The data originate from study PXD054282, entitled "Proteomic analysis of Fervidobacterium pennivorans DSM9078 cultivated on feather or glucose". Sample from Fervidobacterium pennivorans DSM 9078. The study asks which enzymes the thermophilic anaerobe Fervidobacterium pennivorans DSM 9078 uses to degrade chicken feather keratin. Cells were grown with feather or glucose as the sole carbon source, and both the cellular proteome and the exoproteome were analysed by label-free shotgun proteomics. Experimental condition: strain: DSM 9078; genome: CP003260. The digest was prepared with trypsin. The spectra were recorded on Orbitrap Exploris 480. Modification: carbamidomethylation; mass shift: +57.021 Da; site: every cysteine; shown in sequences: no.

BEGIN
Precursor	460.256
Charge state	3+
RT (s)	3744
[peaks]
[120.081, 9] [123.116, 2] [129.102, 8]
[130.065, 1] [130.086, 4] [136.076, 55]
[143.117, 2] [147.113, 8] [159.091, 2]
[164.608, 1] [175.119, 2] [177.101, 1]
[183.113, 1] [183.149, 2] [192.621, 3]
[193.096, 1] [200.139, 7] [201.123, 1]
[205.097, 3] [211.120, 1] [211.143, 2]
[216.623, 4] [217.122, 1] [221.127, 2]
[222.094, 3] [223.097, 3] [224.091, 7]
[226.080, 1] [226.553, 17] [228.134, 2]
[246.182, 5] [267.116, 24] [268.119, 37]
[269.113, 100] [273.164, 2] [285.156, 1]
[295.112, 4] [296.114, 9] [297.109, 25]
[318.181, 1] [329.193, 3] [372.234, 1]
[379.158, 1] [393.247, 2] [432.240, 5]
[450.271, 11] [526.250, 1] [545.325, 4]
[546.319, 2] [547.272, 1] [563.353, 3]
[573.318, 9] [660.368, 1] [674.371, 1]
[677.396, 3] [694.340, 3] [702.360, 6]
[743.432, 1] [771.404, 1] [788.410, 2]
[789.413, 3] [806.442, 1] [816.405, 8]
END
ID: ARTMLENIGFVK
ID confidence: 99%
Backbone bonds with an ion: 8 of 11; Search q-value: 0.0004; From protein: Dihydrolipoyl dehydrogenase (Ferpe_0825, H9UBP8); Protein positions: 376-387; Taxon: Fervidobacterium pennivorans
Fragment ions:
120.081: imm F
129.102: y1-H2O
130.086: y1-NH3
147.113: y1
211.120: b2-NH3
217.122: y4-NH3++
246.182: y2
329.193: b3
393.247: y3
450.271: y4
545.325: a5
563.353: y5
573.318: b5
660.368: y6-NH3
677.396: y6
702.360: b6
788.410: a7
789.413: y7-NH3
806.442: y7
816.405: b7